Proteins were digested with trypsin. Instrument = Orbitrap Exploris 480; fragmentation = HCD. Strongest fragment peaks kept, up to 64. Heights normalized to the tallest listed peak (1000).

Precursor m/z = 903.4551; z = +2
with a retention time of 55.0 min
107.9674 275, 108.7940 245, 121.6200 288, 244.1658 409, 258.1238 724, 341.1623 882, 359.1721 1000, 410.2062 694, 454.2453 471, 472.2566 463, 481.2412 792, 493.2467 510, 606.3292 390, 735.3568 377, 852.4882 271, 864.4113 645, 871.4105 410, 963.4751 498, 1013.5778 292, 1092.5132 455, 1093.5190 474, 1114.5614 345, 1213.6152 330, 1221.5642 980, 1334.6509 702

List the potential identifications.
AWTLIEEVEELGGMTK
How sure: 99%
Next best: none found

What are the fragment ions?
b3 at 359.1721; y11 at 1221.5642; b3-H2O at 341.1623; b2 at 258.1238; y12 at 1334.6509; y8 at 864.4113; y5 at 493.2467; y9 at 963.4751; y10 isotope at 1093.5190; b4-H2O at 454.2453; b4 at 472.2566; y10 at 1092.5132; y6 at 606.3292

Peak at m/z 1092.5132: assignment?
That peak, m/z 1092.5132, is y10: the last 10 residues (EVEELGGMTK), charge 1+.

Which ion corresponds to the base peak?
m/z 359.1721: b3, the first 3 residues (AWT), charge 1+.

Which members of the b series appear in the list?
b2, b3 and b4.

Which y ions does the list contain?
y5, y6, y8, y9, y10, y11 and y12.